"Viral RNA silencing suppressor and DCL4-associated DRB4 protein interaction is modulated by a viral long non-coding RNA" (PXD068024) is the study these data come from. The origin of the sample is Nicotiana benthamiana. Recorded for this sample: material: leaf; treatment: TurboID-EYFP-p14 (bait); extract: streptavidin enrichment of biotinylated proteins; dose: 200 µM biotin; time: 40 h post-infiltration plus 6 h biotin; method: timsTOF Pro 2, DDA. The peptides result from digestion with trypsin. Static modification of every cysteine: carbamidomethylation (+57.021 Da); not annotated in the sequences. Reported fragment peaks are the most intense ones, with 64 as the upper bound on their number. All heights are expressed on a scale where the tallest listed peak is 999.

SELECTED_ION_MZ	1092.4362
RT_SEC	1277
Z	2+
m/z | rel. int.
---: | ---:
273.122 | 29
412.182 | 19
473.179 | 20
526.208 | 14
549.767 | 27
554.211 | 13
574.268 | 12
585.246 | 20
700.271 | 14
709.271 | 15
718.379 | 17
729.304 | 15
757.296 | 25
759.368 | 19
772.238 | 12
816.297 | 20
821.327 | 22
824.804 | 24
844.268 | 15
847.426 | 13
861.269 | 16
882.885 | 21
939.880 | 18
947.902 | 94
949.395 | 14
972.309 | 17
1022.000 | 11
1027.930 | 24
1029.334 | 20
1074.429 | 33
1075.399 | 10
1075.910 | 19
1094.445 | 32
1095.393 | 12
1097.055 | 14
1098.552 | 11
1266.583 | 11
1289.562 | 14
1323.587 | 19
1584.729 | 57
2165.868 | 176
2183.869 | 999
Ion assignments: y4 = 574.268; y6 = 759.368; y11 = 1266.583; y12 = 1323.587; y17²⁺ = 947.902; y18²⁺ = 1027.930; y2-NH3 = 273.122; b5-H2O = 554.211; b7-NH3 = 844.268; b9-NH3 = 972.309; b10-NH3 = 1029.334; p = 2183.869
Proposed peptide: ECPNAECGAGTFMANHFDR - 90%
Calculated mass: 2182.8619 Da; Error: -1.9 ppm; Intensity explained: 63%; Observed mass: 2182.858 Da